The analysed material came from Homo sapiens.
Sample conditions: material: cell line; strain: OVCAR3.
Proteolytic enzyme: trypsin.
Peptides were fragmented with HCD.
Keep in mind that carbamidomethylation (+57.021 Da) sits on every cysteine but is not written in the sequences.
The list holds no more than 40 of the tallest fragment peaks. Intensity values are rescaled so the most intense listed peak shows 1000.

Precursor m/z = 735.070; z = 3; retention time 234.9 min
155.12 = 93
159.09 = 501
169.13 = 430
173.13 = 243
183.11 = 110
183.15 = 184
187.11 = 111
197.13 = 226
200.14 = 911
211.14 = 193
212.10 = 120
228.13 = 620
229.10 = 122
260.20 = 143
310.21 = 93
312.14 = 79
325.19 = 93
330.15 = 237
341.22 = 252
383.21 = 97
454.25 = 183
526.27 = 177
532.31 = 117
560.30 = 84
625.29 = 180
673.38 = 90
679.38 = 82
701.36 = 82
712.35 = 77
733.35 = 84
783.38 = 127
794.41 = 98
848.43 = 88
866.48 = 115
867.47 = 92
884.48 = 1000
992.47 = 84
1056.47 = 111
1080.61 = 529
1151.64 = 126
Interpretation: NILPMTPVWAPVPNLNADLK
Chance of being right: 90%
Modified residues: none; Formula: C102H163N25O27S; Theoretical neutral mass: 2202.1871 Da; Matched intensity: 80%; Cleavages seen: 9 of 19; Protein match: Protein transport protein Sec24B (SEC24B, O95487); Location: 532-551; Species: Homo sapiens; Observed mass: 2202.188 Da; Order taken from the database: N1-I2, P4-V8, P11-V12, P13-N14, N16-D18, L19-K20
Peak labels:
y2: 260.20
y5: 560.30
y6: 673.38
y8: 884.48
y10: 1080.61
y11: 1151.64
b2: 228.13
b3: 341.22
b8: 866.48
a2: 200.14
internal PV-CO: 169.13
internal LP-CO: 183.15
internal PV: 197.13
internal LP: 211.14
internal PN: 212.10
internal PM: 229.10
internal PMT-H2O: 312.14
internal PNL: 325.19
internal PMT: 330.15
internal PVWA: 454.25
internal PMTPV: 526.27
internal PNLNAD: 625.29
internal PMTPVW: 712.35
immonium W: 159.09